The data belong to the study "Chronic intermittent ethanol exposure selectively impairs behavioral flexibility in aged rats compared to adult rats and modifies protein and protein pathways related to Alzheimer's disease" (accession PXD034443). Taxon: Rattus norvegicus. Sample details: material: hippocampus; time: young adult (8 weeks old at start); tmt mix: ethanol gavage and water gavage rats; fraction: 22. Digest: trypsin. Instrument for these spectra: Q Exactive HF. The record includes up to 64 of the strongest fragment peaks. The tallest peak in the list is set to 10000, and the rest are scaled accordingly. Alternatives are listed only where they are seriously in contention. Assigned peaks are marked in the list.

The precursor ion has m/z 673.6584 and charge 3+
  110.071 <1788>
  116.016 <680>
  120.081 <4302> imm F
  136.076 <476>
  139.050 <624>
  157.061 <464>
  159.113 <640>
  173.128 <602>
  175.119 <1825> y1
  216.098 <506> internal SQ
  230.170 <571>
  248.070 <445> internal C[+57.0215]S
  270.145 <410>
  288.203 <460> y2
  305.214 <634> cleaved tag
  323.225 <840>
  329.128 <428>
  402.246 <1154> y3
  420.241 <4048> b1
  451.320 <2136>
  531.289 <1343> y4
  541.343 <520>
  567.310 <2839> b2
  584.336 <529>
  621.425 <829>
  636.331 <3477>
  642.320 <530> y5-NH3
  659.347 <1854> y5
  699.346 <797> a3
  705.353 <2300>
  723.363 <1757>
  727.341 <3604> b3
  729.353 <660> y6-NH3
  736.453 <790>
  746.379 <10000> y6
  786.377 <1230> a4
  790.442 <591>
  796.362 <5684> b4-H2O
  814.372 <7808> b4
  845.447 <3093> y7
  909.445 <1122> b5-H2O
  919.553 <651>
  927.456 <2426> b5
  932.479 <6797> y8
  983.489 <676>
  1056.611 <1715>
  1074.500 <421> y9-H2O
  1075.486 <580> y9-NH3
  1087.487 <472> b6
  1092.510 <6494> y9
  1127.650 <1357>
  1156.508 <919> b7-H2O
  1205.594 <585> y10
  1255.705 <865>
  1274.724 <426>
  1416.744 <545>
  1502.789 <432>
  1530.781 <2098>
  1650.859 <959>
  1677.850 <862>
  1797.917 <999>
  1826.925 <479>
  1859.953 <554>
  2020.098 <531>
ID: [+304.2071]-DFC[+57.0215]SLC[+57.0215]SVSQENLR
P(correct): 99%
PTMs: a TMTpro tag on the N-terminus, carbamidomethylation on C3 and carbamidomethylation on C6; Theoretical neutral mass: 2017.9522 Da; Share of listed intensity explained: 68%; Bond coverage: 13 of 13; Protein match: E3 ubiquitin-protein ligase RNF34 (Rnf34, Q6AYH3); Protein's organism: Rattus norvegicus; Measured neutral mass: 2017.953 Da; Order taken from the database: none